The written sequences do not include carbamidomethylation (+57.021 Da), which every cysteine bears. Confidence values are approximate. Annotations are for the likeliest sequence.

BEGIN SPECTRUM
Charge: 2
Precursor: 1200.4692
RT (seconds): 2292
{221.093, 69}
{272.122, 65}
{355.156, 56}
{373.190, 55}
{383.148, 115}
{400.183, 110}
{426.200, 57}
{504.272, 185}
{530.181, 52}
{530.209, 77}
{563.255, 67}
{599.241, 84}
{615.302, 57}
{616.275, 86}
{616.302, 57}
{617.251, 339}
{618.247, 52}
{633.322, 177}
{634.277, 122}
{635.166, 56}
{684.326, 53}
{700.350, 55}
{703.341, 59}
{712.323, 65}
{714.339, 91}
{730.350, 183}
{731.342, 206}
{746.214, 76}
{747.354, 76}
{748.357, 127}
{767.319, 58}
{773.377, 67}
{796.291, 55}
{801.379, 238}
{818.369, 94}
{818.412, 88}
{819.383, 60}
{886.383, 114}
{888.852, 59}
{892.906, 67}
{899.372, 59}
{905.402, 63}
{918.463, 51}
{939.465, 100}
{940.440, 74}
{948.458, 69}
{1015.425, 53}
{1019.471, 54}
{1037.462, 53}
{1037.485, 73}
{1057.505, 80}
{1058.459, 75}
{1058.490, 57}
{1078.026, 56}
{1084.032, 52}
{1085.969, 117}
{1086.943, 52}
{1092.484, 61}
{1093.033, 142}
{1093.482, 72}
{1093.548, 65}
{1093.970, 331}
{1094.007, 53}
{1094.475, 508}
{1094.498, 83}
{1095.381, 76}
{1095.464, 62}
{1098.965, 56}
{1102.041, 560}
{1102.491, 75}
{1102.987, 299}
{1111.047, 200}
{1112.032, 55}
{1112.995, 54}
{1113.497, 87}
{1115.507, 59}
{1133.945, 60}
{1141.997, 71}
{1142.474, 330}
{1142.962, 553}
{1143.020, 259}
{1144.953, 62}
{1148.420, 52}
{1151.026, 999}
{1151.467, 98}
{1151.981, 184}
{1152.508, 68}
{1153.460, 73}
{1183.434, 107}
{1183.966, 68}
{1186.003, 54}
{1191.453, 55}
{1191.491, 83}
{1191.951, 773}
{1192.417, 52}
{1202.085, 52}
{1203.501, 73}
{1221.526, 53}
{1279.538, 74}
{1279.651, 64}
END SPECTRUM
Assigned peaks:
| m/z | ion |
|---|---|
| 504.272 | y4 |
| 633.322 | y5 |
| 748.357 | y6 |
| 634.277 | b5 |
| 747.354 | b6 |
| 818.412 | b7 |
| 615.302 | y5-H2O |
| 616.302 | y5-NH3 |
| 355.156 | b3-NH3 |
| 616.275 | b5-H2O |
| 617.251 | b5-NH3 |
| 730.350 | b6-NH3 |
| 801.379 | b7-NH3 |
| 1057.505 | b9-H2O |
| 1058.490 | b9-NH3 |
| 1151.467 | precursor-H3PO4²⁺ |
| 1191.453 | precursor-H2O²⁺ |
| 1191.951 | precursor-NH3²⁺ |
Hits:
- QKDFDIAEQNES(+79.97)S(+79.97)DEESLR [0.90]
Mass error: +1.5 ppm
Bond coverage: 6 of 18
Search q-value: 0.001
Protein match: DnaJ homolog subfamily C member 1 (DNAJC1, Q96KC8)
Position in protein: 468-486
Taxon: Homo sapiens
Measured neutral mass: 2398.924 Da

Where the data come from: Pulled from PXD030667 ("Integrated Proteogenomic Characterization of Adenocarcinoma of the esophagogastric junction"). organism=Homo sapiens. The proteins underwent trypsin digestion. Spectrometer: autoflex.